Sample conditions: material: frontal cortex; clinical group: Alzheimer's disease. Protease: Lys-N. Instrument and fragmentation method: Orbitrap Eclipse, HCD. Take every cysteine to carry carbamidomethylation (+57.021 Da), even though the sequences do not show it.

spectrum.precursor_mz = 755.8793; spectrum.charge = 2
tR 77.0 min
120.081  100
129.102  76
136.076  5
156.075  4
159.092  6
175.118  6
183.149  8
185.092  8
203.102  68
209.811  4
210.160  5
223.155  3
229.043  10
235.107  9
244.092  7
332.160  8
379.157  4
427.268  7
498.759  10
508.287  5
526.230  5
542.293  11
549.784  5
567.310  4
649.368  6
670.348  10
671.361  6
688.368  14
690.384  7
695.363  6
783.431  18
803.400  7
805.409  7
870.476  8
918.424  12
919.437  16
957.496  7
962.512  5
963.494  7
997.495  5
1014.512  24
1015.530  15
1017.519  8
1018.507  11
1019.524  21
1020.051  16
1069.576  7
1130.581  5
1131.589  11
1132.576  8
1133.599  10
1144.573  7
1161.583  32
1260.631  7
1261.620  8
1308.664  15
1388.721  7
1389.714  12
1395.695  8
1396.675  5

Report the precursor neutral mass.
Multiplying (m/z − 1.00728) by 2 gives a neutral mass of 1509.744 Da.

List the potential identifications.
KQAVDQISSGFFSP
How sure: 99%

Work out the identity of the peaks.
- y2, 203.102
- b4, 427.268
- b5, 542.293
- b6, 670.348
- b7, 783.431
- b8, 870.476
- b9, 957.496
- b10, 1014.512
- b11, 1161.583
- b12, 1308.664
- b13, 1395.695
- y2-H2O, 185.092
- y3-H2O, 332.160
- b10-NH3, 997.495
- b10-H2O^2, 498.759
- b11-NH3, 1144.573
- a11, 1133.599
- int. FS, 235.107
- int. DQ, 244.092
- int. SSGF, 379.157
- imm. F, 120.081

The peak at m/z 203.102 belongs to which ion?
m/z: 203.102 | Ion: y2 | Description: the last 2 residues (SP), charge 1+